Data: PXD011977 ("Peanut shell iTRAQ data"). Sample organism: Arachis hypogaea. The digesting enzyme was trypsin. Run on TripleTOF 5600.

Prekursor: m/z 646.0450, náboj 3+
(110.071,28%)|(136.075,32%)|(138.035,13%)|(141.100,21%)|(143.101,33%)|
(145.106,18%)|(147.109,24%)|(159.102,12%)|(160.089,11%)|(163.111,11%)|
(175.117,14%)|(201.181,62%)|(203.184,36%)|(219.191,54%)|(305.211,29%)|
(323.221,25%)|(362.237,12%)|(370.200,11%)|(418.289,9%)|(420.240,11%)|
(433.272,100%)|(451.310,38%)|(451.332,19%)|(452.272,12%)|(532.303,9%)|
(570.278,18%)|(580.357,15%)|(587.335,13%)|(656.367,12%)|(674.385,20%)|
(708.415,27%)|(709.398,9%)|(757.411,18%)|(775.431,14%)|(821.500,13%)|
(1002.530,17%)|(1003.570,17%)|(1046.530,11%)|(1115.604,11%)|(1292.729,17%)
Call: [iTRAQ8plex]-QPGSTVQILGAEK[iTRAQ8plex] 99%
PTMs: an iTRAQ 8-plex tag on the N-terminus and an iTRAQ 8-plex tag on K13
Molecular formula: C71[13C]14H146N22[15N]2O26
Calculated mass: 1935.1250 Da
Precursor error: -6.1 ppm
Explained intensity: 34%
Bond coverage: 8 of 12
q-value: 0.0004
Residues whose order the peaks leave open: P2-G3, V6-I8, G10-A11
Assignments:
* 305.211 = cleaved tag
* 433.272 = b1
* 451.310 = y1
* 580.357 = y2
* 587.335 = b3
* 656.367 = b4-H2O
* 674.385 = b4
* 708.415 = y4
* 757.411 = b5-H2O
* 775.431 = b5
* 821.500 = y5